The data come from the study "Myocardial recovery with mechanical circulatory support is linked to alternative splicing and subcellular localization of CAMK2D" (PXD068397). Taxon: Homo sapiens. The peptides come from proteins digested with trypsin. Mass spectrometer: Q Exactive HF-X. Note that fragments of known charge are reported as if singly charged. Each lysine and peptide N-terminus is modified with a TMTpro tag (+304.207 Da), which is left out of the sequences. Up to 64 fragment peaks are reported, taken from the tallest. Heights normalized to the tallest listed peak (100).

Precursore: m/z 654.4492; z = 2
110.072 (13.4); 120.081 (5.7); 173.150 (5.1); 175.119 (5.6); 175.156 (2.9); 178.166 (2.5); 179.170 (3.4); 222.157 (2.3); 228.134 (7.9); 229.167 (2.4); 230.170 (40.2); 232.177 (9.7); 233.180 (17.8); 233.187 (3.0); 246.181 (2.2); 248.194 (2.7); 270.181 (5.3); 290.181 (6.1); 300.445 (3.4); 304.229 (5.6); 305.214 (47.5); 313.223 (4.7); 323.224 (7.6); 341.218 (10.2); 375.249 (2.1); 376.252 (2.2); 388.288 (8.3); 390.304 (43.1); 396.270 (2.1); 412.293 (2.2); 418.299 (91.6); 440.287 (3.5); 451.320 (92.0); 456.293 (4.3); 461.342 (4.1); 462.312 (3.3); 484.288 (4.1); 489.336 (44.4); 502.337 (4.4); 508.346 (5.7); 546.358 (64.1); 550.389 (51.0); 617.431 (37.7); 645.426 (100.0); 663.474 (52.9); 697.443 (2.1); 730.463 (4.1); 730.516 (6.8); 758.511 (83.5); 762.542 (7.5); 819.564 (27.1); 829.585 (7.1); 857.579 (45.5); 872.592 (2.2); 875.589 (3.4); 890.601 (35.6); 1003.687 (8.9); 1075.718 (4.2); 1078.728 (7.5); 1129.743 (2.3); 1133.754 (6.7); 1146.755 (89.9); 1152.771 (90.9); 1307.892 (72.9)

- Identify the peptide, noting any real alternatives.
  LAGVLVK - 99%

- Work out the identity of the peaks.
  451.320 y1 +K
550.389 y2 +V
663.474 y3 +L
762.542 y4 +V
819.564 y5 +G
890.601 y6 +A
418.299 b1 +L
489.336 b2 +A
546.358 b3 +G
645.426 b4 +V
758.511 b5 +L
857.579 b6 +V
390.304 a1
461.342 a2
617.431 a4
730.516 a5
829.585 a6
1307.892 p
228.134 internal-AGV
270.181 internal-GVL
341.218 internal-AGVL
305.214 tag ion

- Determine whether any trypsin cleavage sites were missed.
  Count: 0.

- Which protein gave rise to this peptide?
  Acyl-CoA synthetase short-chain family member 3, mitochondrial (ACSS3, Q9H6R3), residues 156 to 162.